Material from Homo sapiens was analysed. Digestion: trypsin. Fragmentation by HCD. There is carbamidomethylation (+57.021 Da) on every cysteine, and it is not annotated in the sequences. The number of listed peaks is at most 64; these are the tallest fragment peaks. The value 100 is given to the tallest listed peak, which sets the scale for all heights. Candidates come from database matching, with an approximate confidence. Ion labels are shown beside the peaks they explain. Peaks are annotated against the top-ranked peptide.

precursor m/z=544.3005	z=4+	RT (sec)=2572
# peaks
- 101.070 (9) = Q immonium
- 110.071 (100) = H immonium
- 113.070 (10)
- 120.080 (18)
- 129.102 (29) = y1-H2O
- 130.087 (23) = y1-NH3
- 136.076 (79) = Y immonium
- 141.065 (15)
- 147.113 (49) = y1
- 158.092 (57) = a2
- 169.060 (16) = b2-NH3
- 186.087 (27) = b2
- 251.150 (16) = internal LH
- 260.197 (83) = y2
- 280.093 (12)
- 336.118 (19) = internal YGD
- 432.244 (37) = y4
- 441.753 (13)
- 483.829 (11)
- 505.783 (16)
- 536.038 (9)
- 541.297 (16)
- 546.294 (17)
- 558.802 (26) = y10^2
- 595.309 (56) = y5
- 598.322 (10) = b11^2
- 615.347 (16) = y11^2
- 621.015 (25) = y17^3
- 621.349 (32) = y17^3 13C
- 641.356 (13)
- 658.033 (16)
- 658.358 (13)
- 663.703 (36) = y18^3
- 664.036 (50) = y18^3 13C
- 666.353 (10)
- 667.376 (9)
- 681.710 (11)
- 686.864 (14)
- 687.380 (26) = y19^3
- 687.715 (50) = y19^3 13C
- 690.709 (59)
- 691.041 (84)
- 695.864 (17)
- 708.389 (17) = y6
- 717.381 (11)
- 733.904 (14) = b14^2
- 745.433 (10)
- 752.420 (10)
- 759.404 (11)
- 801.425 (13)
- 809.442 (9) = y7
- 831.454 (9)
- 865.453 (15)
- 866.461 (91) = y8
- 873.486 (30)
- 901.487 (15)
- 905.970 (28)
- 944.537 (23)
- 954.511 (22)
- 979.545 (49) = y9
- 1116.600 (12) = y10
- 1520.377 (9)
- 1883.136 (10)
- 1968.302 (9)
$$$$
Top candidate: NAQVRGGYVLHIGTIYGDLK
Confidence in the match: 99%
Lower-ranked matches: n/a
Theoretical neutral mass: 2173.1644 Da
Mass error: +3.9 ppm
Share of listed intensity explained: 64%
Protein's organism: Homo sapiens
Neutral mass: 2173.173 Da
Residues whose order the peaks leave open: V4-V9, G17-D18